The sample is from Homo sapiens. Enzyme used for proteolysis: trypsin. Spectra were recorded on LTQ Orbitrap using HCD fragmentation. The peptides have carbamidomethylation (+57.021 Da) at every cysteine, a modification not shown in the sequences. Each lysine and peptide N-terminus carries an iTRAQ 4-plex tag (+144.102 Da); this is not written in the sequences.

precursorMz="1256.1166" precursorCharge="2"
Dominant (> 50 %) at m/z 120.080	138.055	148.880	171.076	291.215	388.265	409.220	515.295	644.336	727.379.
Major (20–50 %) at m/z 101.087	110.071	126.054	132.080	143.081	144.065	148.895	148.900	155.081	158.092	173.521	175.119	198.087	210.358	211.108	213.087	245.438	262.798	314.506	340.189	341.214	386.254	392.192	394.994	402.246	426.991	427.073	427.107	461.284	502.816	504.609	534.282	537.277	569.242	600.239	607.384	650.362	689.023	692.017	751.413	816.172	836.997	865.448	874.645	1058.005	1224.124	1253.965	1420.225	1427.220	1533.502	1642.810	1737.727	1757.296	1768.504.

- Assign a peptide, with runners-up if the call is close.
  LQEEM[Oxidation]LQREEAENTLQSFR
Chance of being right: 99%
Also possible: none

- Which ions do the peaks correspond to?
  imm F = 120.080, y1-NH3 = 158.092, y1 = 175.119, b2 = 386.254, y3-NH3 = 392.192, y3 = 409.220, b3 = 515.295, y4 = 537.277, b4 = 644.336, y5 = 650.362, b5-CH4SO = 727.379, y6 = 751.413, y7 = 865.448, precursor-CH4SO(2+) = 1224.124